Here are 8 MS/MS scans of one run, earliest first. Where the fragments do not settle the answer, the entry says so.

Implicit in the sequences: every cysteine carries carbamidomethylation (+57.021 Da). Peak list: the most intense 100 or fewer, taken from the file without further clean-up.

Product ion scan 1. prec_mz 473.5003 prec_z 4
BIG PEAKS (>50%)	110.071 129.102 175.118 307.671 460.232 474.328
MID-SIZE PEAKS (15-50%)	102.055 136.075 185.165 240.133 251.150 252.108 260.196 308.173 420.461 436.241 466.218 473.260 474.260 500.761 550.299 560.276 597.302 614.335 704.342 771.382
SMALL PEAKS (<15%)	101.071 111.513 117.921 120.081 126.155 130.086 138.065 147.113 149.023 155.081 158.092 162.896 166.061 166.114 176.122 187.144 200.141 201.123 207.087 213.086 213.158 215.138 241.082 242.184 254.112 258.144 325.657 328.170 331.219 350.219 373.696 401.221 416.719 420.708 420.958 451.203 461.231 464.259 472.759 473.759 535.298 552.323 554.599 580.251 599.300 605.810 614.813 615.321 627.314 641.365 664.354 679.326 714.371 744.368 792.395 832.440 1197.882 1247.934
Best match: VLHNAQEVEKEPGQ[Deamidated]RR
Chance of being right: 95%
Modifications: deamidation on Q14
Molecular formula: C79H131N27O27
Error: +0.7 ppm
Cleavages seen: 11 of 15
Source protein: DNA ligase 3 (LIG3, P49916)
Explained peaks:
101.071	immonium Q
102.055	immonium E
110.071	immonium H
155.081	int(PG)
158.092	y1-NH3+
166.114	y2++
175.118	y1+
176.122	y1+ isotope
185.165	a2+
213.158	b2+
240.133	int(EK-H2O)
251.150	int(LH)
252.108	int(HN)
258.144	int(EK)
307.671	y5++
308.173	y5++ isotope
331.219	y2+
350.219	b3+
420.461	y14++++
420.708	y14++++ isotope
420.958	y14++++ 2nd isotope
436.241	y7++
451.203	int(HNAQ)
464.259	b4+
500.761	y8++
535.298	b5+
550.299	y9++
560.276	y14+++
597.302	y5-NH3+
605.810	y10-H2O++
614.335	y5+
614.813	y10++
615.321	y10++ isotope
714.371	y12++
771.382	y13++
792.395	b7+

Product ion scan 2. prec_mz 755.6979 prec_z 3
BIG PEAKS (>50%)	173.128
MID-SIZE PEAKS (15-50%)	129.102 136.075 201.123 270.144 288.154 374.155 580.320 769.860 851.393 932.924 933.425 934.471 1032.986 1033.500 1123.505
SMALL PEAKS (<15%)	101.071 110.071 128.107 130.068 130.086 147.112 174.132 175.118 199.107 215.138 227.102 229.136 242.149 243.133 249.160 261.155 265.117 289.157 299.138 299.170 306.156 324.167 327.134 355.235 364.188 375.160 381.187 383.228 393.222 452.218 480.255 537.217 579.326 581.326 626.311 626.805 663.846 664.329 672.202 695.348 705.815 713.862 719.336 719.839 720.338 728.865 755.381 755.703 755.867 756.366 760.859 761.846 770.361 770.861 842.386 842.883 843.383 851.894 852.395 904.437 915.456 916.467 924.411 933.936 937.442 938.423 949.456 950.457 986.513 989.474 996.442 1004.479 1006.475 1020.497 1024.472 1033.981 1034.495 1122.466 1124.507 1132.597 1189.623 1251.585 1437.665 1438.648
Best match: SISLYYTGEKGQNQ[Deamidated]DYRGGK
Chance of being right: 95%
Modifications: deamidation on Q14
Molecular formula: C98H149N27O35
Error: +0.4 ppm
Cleavages seen: 13 of 19
Source protein: Nucleolin (NCL, P19338)
Explained peaks:
101.071	immonium Q
129.102	y1-H2O+
130.086	y1-NH3+
136.075	immonium Y
147.112	y1+
173.128	a2+
174.132	a2+ isotope
201.123	b2+
261.155	y3+
265.117	int(YT)
270.144	b3-H2O+
288.154	b3+
289.157	b3+ isotope
299.138	int(YY-CO)
327.134	int(YY)
364.188	int(SLY)
383.228	b4-H2O+
580.320	y5+
581.326	y5+ isotope
626.311	y11++
664.329	b12++
695.348	y6+
719.336	y13++
719.839	y13++ isotope
720.338	y13++ 2nd isotope
760.859	y14-H2O++
769.860	y14++
770.361	y14++ isotope
770.861	y14++ 2nd isotope
842.386	y15-H2O++
842.883	y15-H2O++ isotope
843.383	y15-H2O++ 2nd isotope
851.393	y15++
851.894	y15++ isotope
852.395	y15++ 2nd isotope
924.411	y16-NH3++
932.924	y16++
933.425	y16++ isotope
938.423	y8+
989.474	y17++
1032.986	y18++
1123.505	y10+
1124.507	y10+ isotope
1437.665	y13+

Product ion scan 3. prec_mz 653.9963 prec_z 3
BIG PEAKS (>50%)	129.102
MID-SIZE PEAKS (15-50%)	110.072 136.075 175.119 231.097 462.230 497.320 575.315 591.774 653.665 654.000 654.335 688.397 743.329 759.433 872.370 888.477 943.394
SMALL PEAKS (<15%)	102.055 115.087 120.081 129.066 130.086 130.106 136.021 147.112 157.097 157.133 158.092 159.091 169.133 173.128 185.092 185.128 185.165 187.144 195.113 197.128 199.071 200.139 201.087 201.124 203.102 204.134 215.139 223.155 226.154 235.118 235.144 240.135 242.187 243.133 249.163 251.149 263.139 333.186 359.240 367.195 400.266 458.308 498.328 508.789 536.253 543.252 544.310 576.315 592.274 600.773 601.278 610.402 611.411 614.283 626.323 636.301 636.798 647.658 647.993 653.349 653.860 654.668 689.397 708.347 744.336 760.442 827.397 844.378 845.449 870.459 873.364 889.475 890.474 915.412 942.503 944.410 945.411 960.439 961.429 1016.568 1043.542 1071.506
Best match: ERQEAEEAKEALLQ[Deamidated]ASR isolated at M+1
Chance of being right: 90%
Modifications: deamidation on Q14
Molecular formula: C80H135N25O32
Cleavages seen: 12 of 16
Source protein: Moesin (MSN, P26038)
Explained peaks:
102.055	a1+
157.133	int(AL-CO)
158.092	y1-NH3+
175.119	y1+
185.128	int(AL)
200.139	int(AK)
201.087	int(EA)
215.139	int(LQ[Deamidated]-CO)
243.133	int(LQ[Deamidated])
333.186	y3+
462.230	y4+
508.789	y9++
536.253	b9++
543.252	b4+
544.310	y10++
575.315	y5+
576.315	y5+ isotope
591.774	b10-H2O++
592.274	b10-H2O++ isotope
600.773	b10++
601.278	b10++ isotope
614.283	b5+
636.301	b11++
636.798	b11++ isotope
647.658	p-H2O+++
647.993	p-NH3+++
653.665	p+++
654.000	p+++ isotope
654.335	p+++ 2nd isotope
654.668	p+++ 3rd isotope
688.397	y6+
689.397	y6+ isotope
743.329	b6+
744.336	b6+ isotope
759.433	y7+
760.442	y7+ isotope
844.378	a7+
870.459	y8-H2O+
872.370	b7+
888.477	y8+
889.475	y8+ isotope
890.474	y8+ 2nd isotope
915.412	a8+
943.394	b8+
1016.568	y9+
1071.506	b9+

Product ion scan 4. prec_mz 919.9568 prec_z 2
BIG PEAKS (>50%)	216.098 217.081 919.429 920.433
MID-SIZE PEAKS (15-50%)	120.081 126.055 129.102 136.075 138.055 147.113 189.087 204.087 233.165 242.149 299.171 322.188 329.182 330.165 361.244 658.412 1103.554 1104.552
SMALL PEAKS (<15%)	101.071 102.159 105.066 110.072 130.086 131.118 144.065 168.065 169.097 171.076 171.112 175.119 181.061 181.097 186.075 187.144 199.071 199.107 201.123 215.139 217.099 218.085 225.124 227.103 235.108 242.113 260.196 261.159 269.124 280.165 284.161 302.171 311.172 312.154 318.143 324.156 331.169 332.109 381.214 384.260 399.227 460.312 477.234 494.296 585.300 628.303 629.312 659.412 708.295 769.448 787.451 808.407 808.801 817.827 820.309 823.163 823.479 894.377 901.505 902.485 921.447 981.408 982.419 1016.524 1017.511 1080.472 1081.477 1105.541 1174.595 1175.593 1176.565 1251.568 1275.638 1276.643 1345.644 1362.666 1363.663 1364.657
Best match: SQ[Deamidated]IFSTASDNQ[Deamidated]PTVTIK
Chance of being right: 80%
Other possibilities: SQIFSTASDNQ[Deamidated]PTVTIK isolated at M+1 [5%]
Either deamidation, or the instrument picked a heavier isotope.
Source protein: Endoplasmic reticulum chaperone BiP (HSPA5, P11021)
Explained peaks (best match):
120.081	immonium F
129.102	y1-H2O+
130.086	y1-NH3+
147.113	y1+
189.087	a2+
199.071	b2-H2O+
217.081	b2+
218.085	b2+ isotope
260.196	y2+
302.171	a3+
312.154	b3-H2O+
330.165	b3+
331.169	b3+ isotope
361.244	y3+
460.312	y4+
477.234	b4+
658.412	y6+
659.412	y6+ isotope
769.448	y7-H2O+
787.451	y7+
901.505	y8+
1016.524	y9+
1103.554	y10+
1104.552	y10+ isotope
1174.595	y11+
1175.593	y11+ isotope
1275.638	y12+
1276.643	y12+ isotope
1345.644	y13-NH3+
1362.666	y13+
1363.663	y13+ isotope
1364.657	y13+ 2nd isotope

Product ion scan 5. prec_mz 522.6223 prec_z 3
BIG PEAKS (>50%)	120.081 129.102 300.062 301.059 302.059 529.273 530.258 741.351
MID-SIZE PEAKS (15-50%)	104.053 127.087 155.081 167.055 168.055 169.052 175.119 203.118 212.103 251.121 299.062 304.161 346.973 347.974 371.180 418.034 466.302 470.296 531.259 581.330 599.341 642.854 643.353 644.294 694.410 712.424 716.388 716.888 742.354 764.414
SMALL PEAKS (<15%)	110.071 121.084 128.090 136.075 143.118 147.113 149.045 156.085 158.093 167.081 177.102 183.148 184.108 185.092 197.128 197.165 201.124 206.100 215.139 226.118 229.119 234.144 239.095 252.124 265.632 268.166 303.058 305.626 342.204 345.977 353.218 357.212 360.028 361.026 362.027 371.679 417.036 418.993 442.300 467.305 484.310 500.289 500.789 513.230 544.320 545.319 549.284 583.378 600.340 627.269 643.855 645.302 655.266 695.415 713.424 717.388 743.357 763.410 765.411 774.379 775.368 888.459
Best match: ELKIDIIPNPQ[Deamidated]ER
Chance of being right: 99%
Modifications: deamidation on Q11
Molecular formula: C69H116N18O23
Error: -0.6 ppm
Cleavages seen: 8 of 12
Explained peaks:
158.093	y1-NH3+
175.119	y1+
215.139	a2+
234.144	b4-NH3++
265.632	y4++
304.161	y2+
342.204	int(IDI)
353.218	b3-H2O+
357.212	int(KID)
371.180	y6++
371.679	y6++ isotope
466.302	b4-H2O+
467.305	b4-H2O+ isotope
470.296	int(LKID)
484.310	b4+
513.230	y4-NH3+
530.258	y4+
531.259	y4+ isotope
581.330	b5-H2O+
599.341	b5+
600.340	b5+ isotope
627.269	y5-NH3+
644.294	y5+
645.302	y5+ isotope
694.410	b6-H2O+
695.415	b6-H2O+ isotope
712.424	b6+
713.424	b6+ isotope
741.351	y6+
742.354	y6+ isotope
743.357	y6+ 2nd isotope

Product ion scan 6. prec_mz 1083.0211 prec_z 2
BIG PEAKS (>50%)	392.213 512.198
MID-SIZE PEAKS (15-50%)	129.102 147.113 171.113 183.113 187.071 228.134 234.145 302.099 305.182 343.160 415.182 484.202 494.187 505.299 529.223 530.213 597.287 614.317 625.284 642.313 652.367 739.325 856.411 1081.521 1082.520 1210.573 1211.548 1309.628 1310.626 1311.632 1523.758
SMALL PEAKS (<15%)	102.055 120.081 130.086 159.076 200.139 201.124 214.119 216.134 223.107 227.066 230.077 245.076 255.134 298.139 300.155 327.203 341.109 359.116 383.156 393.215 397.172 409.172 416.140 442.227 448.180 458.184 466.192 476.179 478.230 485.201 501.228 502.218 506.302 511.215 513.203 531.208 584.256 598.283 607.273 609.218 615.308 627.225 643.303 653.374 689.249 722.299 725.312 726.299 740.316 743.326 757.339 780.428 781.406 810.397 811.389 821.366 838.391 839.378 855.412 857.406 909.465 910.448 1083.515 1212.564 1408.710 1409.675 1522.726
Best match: LGEDNINVVEGNEQ[Deamidated]FISASK isolated at M+1
Chance of being right: 25%
Other possibilities: LGEDNIN[Deamidated]VVEGNEQ[Deamidated]FISASK [20%]; LGEDNIN[Deamidated]VVEGN[Deamidated]EQFISASK [20%]; LGEDN[Deamidated]INVVEGNEQ[Deamidated]FISASK [10%]
Explained peaks (best match):
102.055	immonium E
120.081	immonium F
129.102	y1-H2O+
130.086	y1-NH3+
147.113	y1+
159.076	int(SA)
171.113	b2+
183.113	int(IS-H2O)
187.071	int(GE)
200.139	int(NI-CO)
201.124	int(IS)
214.119	int(NV)
216.134	y2-H2O+
227.066	int(ED-H2O)
228.134	int(NI)
230.077	int(DN)
234.145	y2+
245.076	int(ED)
300.155	b3+
302.099	int(GED)
305.182	y3+
327.203	int(INV)
343.160	int(DNI)
392.213	y4+
393.215	y4+ isotope
397.172	b4-H2O+
415.182	b4+
416.140	int(GEDN)
442.227	int(NVVE)
501.228	a5+
505.299	y5+
506.302	y5+ isotope
511.215	b5-H2O+
512.198	b5-NH3+
513.203	b5-NH3+ isotope
529.223	b5+
614.317	a6+
625.284	b6-NH3+
642.313	b6+
652.367	y6+
653.374	y6+ isotope
739.325	b7-NH3+
781.406	y7+
838.391	b8-NH3+
855.412	b8+
856.411	b8+ isotope
910.448	y8+
1082.520	p++
1210.573	y11+
1309.628	y12+
1310.626	y12+ isotope
1311.632	y12+ 2nd isotope
1408.710	y13+
1522.726	y14+

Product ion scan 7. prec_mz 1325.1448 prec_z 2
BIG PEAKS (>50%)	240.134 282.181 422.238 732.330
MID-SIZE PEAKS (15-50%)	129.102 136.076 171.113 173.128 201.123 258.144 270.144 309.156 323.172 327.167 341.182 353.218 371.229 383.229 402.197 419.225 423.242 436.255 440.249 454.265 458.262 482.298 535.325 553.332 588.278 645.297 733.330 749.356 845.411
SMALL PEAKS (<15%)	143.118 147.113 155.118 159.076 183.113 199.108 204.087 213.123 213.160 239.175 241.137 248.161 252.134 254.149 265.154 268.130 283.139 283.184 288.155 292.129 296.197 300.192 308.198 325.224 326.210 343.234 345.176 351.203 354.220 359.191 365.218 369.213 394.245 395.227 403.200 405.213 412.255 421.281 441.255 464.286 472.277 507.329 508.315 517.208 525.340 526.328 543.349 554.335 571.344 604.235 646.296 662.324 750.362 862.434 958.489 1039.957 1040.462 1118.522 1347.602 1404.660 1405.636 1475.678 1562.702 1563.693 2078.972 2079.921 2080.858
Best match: unknown

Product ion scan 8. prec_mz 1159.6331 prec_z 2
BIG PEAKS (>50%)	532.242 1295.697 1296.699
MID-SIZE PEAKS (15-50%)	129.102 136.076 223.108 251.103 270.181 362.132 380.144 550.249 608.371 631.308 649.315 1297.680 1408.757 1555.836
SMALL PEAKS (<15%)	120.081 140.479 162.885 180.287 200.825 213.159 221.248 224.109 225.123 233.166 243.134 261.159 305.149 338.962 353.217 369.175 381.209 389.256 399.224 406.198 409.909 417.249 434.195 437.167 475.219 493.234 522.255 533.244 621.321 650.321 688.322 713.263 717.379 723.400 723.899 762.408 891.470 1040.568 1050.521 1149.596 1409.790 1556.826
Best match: SYELGVLFLPSAFGLDSFKVK isolated at M+1
Chance of being right: 99%
Modifications: none
Molecular formula: C112H169N23O30
Cleavages seen: 11 of 20
Source protein: Tyrosyl-DNA phosphodiesterase 1 (TDP1, Q9NUW8)
Explained peaks:
120.081	immonium F
129.102	y1-H2O+
136.076	immonium Y
213.159	int(VL)
223.108	a2+
224.109	a2+ isotope
225.123	int(EL-H2O)
233.166	int(LF-CO)
243.134	int(EL)
251.103	b2+
261.159	int(LF)
270.181	int(LGV)
362.132	b3-H2O+
380.144	b3+
399.224	int(ELGV)
406.198	int(YEL)
417.249	int(GVLF)
475.219	b4-H2O+
493.234	b4+
522.255	a5+
532.242	b5-H2O+
533.244	b5-H2O+ isotope
550.249	b5+
608.371	y5+
621.321	a6+
631.308	b6-H2O+
649.315	b6+
650.321	b6+ isotope
723.400	y6+
762.408	b7+
891.470	b8-H2O+
1040.568	y9+
1295.697	y12+
1296.699	y12+ isotope
1408.757	y13+
1555.836	y14+

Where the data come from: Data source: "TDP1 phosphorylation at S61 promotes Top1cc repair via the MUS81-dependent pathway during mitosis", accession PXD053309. Material from Homo sapiens was analysed. Proteolysis was carried out with trypsin. Instrument: Q Exactive; fragmentation: HCD.